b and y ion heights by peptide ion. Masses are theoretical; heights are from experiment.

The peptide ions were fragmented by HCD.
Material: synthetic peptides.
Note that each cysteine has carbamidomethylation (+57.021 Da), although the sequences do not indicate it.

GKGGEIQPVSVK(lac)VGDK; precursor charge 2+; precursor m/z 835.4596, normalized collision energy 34
147.113	107	y1
186.124	191	b2
262.140	69	y2
319.161	292	y3
418.230	252	y4
429.209	128	b5
542.293	199	b6
618.346	321	y5
670.352	243	b7
717.414	116	y6
804.446	299	y7
1000.567	999	y9
1052.573	72	b11
1128.626	171	y10
1241.710	185	y11
1252.690	53	b12
1484.796	88	y14

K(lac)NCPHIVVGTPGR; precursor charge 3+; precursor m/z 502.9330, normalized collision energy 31
165.100	33	y3²⁺
175.119	140	y1
215.624	24	y4²⁺
232.140	14	y2
293.669	1	y6²⁺
315.166	246	b2
329.193	277	y3
343.203	14	y7²⁺
411.700	7	b6²⁺
430.241	87	y4
468.275	463	y9²⁺
487.262	882	y5
516.801	146	y10²⁺
539.279	26	b9²⁺
586.331	999	y6
589.803	1	b10²⁺
685.399	953	y7
798.483	285	y8
822.393	3	b6
921.461	5	b7
935.542	40	y9
1032.595	111	y10
1077.551	4	b9

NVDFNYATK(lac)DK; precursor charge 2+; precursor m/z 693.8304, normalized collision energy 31
147.113	198	y1
214.119	929	b2
262.140	281	y2
329.146	435	b3
399.206	126	y6²⁺
456.227	60	y7²⁺
462.256	383	y3
476.214	74	b4
563.304	519	y4
587.275	4	y9²⁺
634.341	559	y5
753.320	52	b6
797.404	520	y6
824.357	13	b7
911.447	397	y7
1058.515	512	y8
1173.542	999	y9
1272.611	35	y10

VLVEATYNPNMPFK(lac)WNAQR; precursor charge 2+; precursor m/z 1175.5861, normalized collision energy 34
175.119	154	y1
213.160	312	b2
303.178	48	y2
312.228	82	b3
374.215	70	y3
441.271	56	b4
488.258	131	y4
512.308	31	b5
613.356	32	b6
674.337	179	y5
730.859	24	y11²⁺
874.453	103	y6
890.462	22	b8
987.515	33	b9
1021.521	20	y7
1101.557	32	b10
1118.574	544	y8
1232.598	42	b11
1249.615	139	y9
1363.658	59	y10
1460.710	999	y11
1574.753	351	y12
1737.817	113	y13
1838.864	87	y14
1909.901	40	y15

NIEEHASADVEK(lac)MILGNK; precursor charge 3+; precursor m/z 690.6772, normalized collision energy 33
147.113	188	y1
228.134	166	b2
261.156	183	y2
318.177	734	y3
357.177	34	b3
391.177	184	b7²⁺
431.261	822	y4
438.255	67	y7²⁺
484.209	57	b9²⁺
502.776	18	y8²⁺
544.345	526	y5
623.278	151	b5
675.386	723	y6
694.315	253	b6
698.323	106	b12²⁺
781.348	999	b7
792.906	37	y14²⁺
852.385	106	b8
875.502	429	y7
921.949	55	y16²⁺
967.412	840	b9
1004.544	305	y8
1066.480	301	b10
1195.523	500	b11
1218.640	30	y10
1289.677	21	y11
1376.709	51	y12
1395.639	115	b12
1447.746	65	y13
1526.679	54	b13

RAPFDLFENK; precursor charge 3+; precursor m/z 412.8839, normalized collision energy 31
147.113	214	y1
163.103	92	b3²⁺
195.603	5	y3²⁺
228.146	521	b2
236.637	5	b4²⁺
261.156	590	y2
269.137	101	y4²⁺
294.150	16	b5²⁺
325.198	102	b3
325.679	6	y5²⁺
350.692	3	b6²⁺
390.198	146	y3
472.267	229	b4
537.267	787	y4
587.294	999	b5
650.351	114	y5
700.378	199	b6
765.378	40	y6